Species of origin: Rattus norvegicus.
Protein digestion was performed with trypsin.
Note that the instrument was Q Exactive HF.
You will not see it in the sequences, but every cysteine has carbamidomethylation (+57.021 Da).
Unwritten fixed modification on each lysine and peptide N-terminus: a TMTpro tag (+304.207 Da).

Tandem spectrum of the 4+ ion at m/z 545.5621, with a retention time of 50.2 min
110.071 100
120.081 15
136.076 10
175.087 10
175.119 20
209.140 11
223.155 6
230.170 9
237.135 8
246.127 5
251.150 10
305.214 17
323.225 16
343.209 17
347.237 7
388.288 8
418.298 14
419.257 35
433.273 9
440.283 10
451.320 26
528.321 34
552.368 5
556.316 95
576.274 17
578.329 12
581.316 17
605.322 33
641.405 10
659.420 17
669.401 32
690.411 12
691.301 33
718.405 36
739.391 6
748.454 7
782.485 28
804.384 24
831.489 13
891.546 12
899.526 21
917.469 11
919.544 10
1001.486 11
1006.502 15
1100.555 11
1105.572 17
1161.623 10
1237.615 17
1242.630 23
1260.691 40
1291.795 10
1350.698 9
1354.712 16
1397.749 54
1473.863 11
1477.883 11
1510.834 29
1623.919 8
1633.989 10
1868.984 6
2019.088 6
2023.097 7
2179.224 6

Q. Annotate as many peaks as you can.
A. y1 +R = 175.12; y4 +EYK = 899.53; y6 +FD = 1161.62; y6²⁺ = 581.32; y7 +V = 1260.69; y8 +H = 1397.75; y9 +L = 1510.83; y10 +L = 1623.92; b1 +N = 419.26; b2 +H = 556.32; b3 +L = 669.40; b4 +L = 782.49; b5 +H = 919.54; a2 = 528.32; a3 = 641.41; a5 = 891.55; prec = 2179.22; int HV-CO = 209.14; int HL-CO = 223.16; int HV = 237.14; int HL = 251.15; immonium H = 110.07; immonium F = 120.08; immonium Y = 136.08; whole tag = 305.21

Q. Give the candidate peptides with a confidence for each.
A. NHLLHVFDEYKR (prob. 0.99)

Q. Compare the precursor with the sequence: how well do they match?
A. Taking 545.5622 as the calculated m/z, the error equals -0.1 ppm.

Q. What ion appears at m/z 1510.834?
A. mz=1510.834; ion=y9; description=the last 9 residues (LHVFDEYKR), charge 1+